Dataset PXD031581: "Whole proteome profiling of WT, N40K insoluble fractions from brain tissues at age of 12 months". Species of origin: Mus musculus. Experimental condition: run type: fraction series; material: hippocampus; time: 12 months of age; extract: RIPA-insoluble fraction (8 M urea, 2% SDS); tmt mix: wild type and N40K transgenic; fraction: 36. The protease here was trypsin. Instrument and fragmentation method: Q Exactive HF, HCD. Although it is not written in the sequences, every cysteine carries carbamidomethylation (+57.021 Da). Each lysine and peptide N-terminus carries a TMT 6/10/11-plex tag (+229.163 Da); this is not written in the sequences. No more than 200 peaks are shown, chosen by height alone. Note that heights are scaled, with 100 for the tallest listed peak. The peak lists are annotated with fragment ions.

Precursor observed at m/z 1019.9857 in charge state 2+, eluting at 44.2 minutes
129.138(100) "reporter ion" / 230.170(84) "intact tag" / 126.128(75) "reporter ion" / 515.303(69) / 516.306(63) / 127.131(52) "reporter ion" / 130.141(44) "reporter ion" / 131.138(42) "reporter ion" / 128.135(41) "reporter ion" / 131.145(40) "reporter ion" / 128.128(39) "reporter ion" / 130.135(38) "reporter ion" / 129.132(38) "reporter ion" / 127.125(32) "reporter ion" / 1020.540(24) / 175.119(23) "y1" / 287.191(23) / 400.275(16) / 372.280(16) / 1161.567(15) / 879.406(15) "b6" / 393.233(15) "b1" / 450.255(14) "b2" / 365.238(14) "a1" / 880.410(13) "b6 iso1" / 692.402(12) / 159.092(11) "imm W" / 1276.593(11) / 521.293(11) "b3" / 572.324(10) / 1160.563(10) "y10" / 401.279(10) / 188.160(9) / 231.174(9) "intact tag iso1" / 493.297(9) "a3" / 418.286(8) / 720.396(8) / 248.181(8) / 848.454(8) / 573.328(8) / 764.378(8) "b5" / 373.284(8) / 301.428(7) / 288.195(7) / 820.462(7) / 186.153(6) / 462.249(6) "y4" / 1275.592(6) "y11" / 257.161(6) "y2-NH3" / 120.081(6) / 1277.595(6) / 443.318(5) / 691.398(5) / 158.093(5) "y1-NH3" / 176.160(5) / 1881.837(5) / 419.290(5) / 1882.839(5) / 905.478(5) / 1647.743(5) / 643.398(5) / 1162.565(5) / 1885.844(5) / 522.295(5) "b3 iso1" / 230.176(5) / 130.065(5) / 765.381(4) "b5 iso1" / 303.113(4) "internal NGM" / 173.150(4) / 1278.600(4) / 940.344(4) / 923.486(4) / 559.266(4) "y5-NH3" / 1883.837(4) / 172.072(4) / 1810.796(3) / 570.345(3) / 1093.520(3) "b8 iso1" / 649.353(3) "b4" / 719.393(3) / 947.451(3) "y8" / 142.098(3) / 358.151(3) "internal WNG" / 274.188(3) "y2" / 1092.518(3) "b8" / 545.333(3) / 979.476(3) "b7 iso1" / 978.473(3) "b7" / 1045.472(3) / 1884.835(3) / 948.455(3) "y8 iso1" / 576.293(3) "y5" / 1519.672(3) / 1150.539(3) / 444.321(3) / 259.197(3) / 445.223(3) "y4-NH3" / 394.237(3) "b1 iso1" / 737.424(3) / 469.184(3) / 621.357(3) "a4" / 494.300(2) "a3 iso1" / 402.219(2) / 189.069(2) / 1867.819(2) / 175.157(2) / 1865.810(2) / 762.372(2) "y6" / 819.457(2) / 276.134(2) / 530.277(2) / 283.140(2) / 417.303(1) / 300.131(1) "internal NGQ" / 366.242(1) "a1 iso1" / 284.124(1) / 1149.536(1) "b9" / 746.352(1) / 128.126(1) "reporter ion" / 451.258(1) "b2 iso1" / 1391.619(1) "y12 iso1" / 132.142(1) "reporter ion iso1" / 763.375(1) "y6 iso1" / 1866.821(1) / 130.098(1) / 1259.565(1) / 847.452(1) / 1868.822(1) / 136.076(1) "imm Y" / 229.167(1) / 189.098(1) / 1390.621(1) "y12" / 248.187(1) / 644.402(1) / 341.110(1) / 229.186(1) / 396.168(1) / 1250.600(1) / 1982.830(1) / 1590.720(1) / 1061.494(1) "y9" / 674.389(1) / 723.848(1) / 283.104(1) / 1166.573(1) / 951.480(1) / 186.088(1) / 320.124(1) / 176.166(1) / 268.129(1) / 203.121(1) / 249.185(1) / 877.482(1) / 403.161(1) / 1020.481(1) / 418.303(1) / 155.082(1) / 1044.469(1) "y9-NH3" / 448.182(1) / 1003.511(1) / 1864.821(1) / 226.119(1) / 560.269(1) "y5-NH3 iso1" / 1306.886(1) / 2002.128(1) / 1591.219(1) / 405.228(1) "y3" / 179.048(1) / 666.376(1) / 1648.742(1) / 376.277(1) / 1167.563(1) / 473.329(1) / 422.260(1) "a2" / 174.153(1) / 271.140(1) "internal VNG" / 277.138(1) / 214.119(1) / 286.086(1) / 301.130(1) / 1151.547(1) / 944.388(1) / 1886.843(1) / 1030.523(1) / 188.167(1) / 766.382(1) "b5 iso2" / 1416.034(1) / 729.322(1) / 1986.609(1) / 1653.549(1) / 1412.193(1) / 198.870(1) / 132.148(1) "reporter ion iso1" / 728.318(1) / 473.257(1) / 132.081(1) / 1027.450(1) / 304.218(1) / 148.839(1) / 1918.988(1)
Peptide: YGAQDDVNGQWNGMVR (almost certain)
Modified residues: only the fixed ones | Formula: C84[13C]4H132N25[15N]O28S | Monoisotopic mass: 2037.9530 Da | Precursor mass error: +1.9 ppm | Cleavages seen: 15 of 15 | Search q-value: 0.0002 | Observed mass: 2037.957 Da | Residues whose order the peaks leave open: none